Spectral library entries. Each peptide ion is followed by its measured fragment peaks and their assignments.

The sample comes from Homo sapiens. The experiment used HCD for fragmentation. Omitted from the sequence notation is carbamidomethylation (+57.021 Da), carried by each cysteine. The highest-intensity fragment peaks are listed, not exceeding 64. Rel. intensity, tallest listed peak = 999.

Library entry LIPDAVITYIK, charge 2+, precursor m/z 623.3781
120.081 33 / 129.102 122 "y1-18" / 130.086 44 "y1-17" / 134.993 74 / 136.076 74 "imm Y" / 147.113 148 "y1" / 159.092 28 / 185.092 122 "internal PD-28" /
199.162 25 / 199.181 697 "a2" / 199.199 32 / 201.124 22 / 213.087 256 "internal PD" / 215.138 24 "internal IT" / 227.175 170 "b2" / 239.095 26 /
242.077 29 / 260.088 26 / 260.198 39 "y2" / 274.014 22 / 284.009 32 / 284.124 214 "internal PDA" / 318.178 30 / 331.163 21 /
337.187 78 / 355.197 78 / 359.158 21 / 374.903 129 / 379.234 22 / 383.193 185 "internal PDAV" / 423.261 31 "y3" / 438.841 238 /
452.881 354 / 468.286 21 / 473.937 29 / 481.089 23 / 496.280 80 "internal PDAVI" / 508.288 65 / 508.789 92 / 510.293 999 "b5" /
523.821 30 / 524.308 177 "y4" / 530.297 33 / 597.327 42 "internal PDAVIT" / 605.315 29 / 629.297 33 / 637.394 309 "y5" / 640.126 24 /
661.371 78 / 701.687 33 / 736.462 184 "y6" / 742.382 106 / 760.391 80 / 774.453 36 / 785.922 37 / 795.707 23 /
807.497 336 "y7" / 834.445 32 / 845.482 26 / 887.535 76 / 919.513 24 / 922.524 375 "y8" / 935.301 28 / 1019.577 782 "y9"
Estimated confidence: 0.99

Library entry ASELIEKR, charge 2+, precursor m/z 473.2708
113.071 68 / 129.102 54 / 130.050 12 / 131.082 179 "a2" / 141.066 173 "b2-18" / 154.050 11 / 158.093 11 "y1-17" / 159.076 244 "b2" /
171.077 22 / 175.119 299 "y1" / 189.087 70 "internal SE-28" / 197.129 26 / 199.072 107 "internal SE-18" / 199.181 53 "internal LI-28" / 215.139 61 "internal EL-28" / 217.082 146 "internal SE" /
227.176 22 "internal LI" / 240.135 44 / 242.115 43 / 243.135 68 "internal EL" / 270.108 470 "b3-18" / 273.174 51 "y4^2" / 286.186 36 "y2-17" / 288.119 292 "b3" /
303.214 571 "y2" / 312.156 23 "internal SEL-18" / 329.716 204 "y5^2" / 330.167 80 "internal SEL" / 356.219 12 "internal ELI" / 359.689 11 / 373.207 53 "a4" / 383.193 53 "b4-18" /
385.232 354 "y6-18^2" / 394.237 199 "y6^2" / 401.203 157 "b4" / 410.738 60 / 414.246 32 "y3-18" / 415.233 30 "y3-17" / 428.749 54 "y7-18^2" / 432.256 596 "y3" /
433.740 26 / 437.753 538 "y7^2" / 442.746 64 / 446.947 18 / 455.264 21 / 455.755 26 / 464.267 154 "precursor-18^2" / 464.957 363 /
465.954 78 / 474.954 33 / 496.276 12 "b5-18" / 514.291 38 "b5" / 528.315 36 "y4-17" / 530.246 10 / 545.341 999 "y4" / 641.402 23 "y5-17" /
658.425 904 "y5" / 769.457 84 "y6-18" / 787.467 559 "y6" / 856.481 21 / 874.500 163 "y7" / 884.475 20
Estimated confidence: 0.99

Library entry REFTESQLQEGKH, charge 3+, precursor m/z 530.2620
101.071 585 "imm Q" / 102.055 435 "imm E" / 105.066 107 / 110.071 186 "imm H" / 129.066 84 / 129.102 317 / 131.118 77 / 147.113 78 /
156.077 844 "y1" / 186.123 164 "internal GK" / 198.088 75 "internal SQ-18" / 199.072 84 / 216.098 250 "internal SQ" / 242.152 134 "internal QL" / 258.634 108 "b4-18^2" / 286.154 95 "b2" /
291.140 92 "y5-17^2" / 299.654 84 "y5^2" / 315.168 121 "internal EGK" / 323.155 142 "b5-18^2" / 332.161 77 "b5^2" / 341.194 258 "y3" / 356.196 129 "y6^2" / 366.667 150 "b6-18^2" /
375.681 101 / 411.713 99 "y7-17^2" / 425.221 133 / 433.219 276 "b3" / 437.220 92 / 452.228 153 "y4-18" / 455.231 78 "y8-17^2" / 470.234 493 "y4" /
471.243 118 / 490.254 81 / 506.279 88 / 516.257 202 "b4-18" / 518.594 102 / 524.596 141 / 534.266 558 "b4" / 535.277 136 /
580.277 187 "y5-18" / 581.267 496 "y5-17" / 582.285 132 / 598.294 578 "y5" / 635.329 125 / 663.309 999 "b5" / 664.330 229 / 711.376 613 "y6" /
722.367 105 / 732.332 361 "b6-18" / 733.347 98 / 749.378 93 / 750.340 530 "b6" / 751.367 142 / 767.386 117 / 817.464 74 /
822.434 130 / 839.456 102 / 850.426 93 / 861.406 78 / 878.399 934 "b7" / 909.467 79 / 963.517 137 / 991.520 136
Estimated confidence: 0.99

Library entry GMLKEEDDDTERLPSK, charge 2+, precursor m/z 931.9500
113.071 78 / 129.094 70 / 129.103 999 "y1-18" / 133.014 37 / 141.722 44 / 147.113 48 "y1" / 161.075 293 "a2" / 185.211 43 /
189.070 244 "b2" / 242.187 335 "internal LK" / 302.155 89 "b3" / 308.860 61 / 313.187 93 "y3-18" / 331.199 743 "y3" / 360.750 57 / 387.195 60 /
398.074 59 / 444.282 70 "y4" / 447.163 63 / 450.967 64 / 541.285 88 "b5-18" / 559.293 358 "b5" / 600.386 242 "y5" / 606.297 78 /
688.332 310 "b6" / 767.356 74 / 781.370 653 "y13^2" / 803.364 300 "b7" / 808.413 88 / 830.475 539 "y7" / 837.918 448 "y14^2" / 858.887 240 "b15^2" /
867.887 400 / 914.442 104 / 918.385 222 "b8" / 922.935 671 "precursor-18^2" / 945.499 437 "y8" / 1033.421 233 "b9" / 1060.518 587 "y9" / 1175.560 488 "y10" /
1210.582 127 / 1286.592 96 "y11-18" / 1304.607 563 "y11" / 1415.655 110 "y12-18" / 1433.636 908 "y12" / 1434.659 522 / 1532.685 324 "b13" / 1534.760 87 /
1561.731 117 "y13"
Estimated confidence: 0.99